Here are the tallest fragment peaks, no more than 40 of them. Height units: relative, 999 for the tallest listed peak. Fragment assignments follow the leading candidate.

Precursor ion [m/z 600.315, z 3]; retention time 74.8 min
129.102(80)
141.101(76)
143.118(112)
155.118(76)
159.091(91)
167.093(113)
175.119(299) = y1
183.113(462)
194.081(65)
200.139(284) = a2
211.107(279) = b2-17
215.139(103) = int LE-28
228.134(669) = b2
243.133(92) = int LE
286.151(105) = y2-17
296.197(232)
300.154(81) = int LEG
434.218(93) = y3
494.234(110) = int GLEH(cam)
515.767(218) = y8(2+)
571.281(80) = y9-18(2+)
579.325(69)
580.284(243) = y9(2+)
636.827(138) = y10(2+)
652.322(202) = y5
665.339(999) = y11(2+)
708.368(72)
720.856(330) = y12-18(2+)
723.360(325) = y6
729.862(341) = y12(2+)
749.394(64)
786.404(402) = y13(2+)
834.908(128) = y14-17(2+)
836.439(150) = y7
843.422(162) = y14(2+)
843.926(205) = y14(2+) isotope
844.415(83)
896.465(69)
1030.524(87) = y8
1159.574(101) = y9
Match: LNLEGLEH(cam)IAAFMQR, 90%
PTMs: carbamidomethylation on H8 | Elemental formula: C79H127N23O23S | Monoisotopic mass: 1797.9196 Da | Cleavages seen: 12 of 14 | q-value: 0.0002 | Species: Escherichia coli | Order not fixed by the main ion series: A11-F12, M13-Q14

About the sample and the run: The material is from Escherichia coli. Enzyme used for proteolysis: trypsin. The measurements used Q Exactive as the mass spectrometer and HCD for fragmentation.